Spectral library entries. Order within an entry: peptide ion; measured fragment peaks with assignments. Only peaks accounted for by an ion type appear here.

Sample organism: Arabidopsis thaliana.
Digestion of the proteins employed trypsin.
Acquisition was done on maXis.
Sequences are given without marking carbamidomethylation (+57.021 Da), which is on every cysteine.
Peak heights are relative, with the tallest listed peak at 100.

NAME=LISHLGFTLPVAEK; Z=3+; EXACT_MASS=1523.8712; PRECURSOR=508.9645
258.145:31.8% (y2-H2O)
268.165:29.5% (int(PVA))
276.155:29.2% (y2)
320.170:29.3% (int(ISH-H2O))
329.180:9.0% (y3-H2O)
338.181:51.4% (int(ISH))
347.193:84.4% (y3)
395.202:17.4% (int(SHLG))
397.207:39.4% (int(PVAE))
423.269:17.3% (a4)
433.251:10.9% (b4-H2O)
446.262:25.8% (y4)
451.265:42.1% (b4)
536.354:15.8% (a5)
543.314:100.0% (y5)
564.350:14.2% (b5)
621.373:21.5% (b6)
656.400:6.8% (y6)
740.446:9.0% (a7)
768.440:15.1% (b7)
851.469:11.9% (b8-H2O)
END
Match confidence: 99%